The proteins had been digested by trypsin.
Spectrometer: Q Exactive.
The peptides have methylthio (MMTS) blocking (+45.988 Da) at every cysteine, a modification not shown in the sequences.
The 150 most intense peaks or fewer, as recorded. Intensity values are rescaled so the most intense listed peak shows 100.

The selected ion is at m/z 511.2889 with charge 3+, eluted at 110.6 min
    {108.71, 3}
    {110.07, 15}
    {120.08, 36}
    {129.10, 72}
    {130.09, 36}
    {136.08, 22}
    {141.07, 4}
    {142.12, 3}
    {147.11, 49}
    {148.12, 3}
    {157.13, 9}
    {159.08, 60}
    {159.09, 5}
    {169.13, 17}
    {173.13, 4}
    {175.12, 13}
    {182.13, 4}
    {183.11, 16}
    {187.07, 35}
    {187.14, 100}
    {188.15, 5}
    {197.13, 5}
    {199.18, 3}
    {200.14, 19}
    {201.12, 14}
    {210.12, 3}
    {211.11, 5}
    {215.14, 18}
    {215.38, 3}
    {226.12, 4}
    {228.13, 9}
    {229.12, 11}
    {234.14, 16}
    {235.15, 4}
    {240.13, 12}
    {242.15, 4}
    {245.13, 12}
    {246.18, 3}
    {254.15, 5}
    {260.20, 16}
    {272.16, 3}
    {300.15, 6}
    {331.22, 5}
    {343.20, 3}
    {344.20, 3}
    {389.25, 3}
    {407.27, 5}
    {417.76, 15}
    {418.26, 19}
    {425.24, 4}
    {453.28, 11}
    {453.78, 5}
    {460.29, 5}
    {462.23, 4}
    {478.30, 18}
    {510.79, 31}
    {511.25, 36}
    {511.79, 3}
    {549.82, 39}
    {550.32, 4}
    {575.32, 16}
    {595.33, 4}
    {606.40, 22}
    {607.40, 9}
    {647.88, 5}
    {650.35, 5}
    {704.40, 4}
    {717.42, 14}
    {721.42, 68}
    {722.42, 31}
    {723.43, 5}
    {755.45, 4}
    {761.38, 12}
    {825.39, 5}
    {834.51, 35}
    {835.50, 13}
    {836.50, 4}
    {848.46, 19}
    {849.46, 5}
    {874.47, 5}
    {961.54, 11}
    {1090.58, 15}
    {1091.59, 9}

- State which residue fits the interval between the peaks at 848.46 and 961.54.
  Here the gap is 113.08, a match for leucine or isoleucine (L/I) with its residue mass of 113.08.

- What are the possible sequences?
  TLQVEIMNTLNKK [0.99]

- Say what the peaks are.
  - 129.10: y1-H2O
- 130.09: y1-NH3
- 147.11: y1
- 148.12: y1 iso1
- 187.14: a2
- 188.15: a2 iso1
- 197.13: b2-H2O
- 215.14: b2
- 343.20: b3
- 389.25: y3
- 425.24: b4-NH3
- 595.33: y10++
- 650.35: y11-H2O++
- 717.42: y6
- 848.46: y7
- 849.46: y7 iso1
- 961.54: y8
- 1090.58: y9
- 1091.59: y9 iso1

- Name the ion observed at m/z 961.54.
  You are looking at y8 at m/z 961.54, which corresponds to the last 8 residues (IMNTLNKK), charge 1+.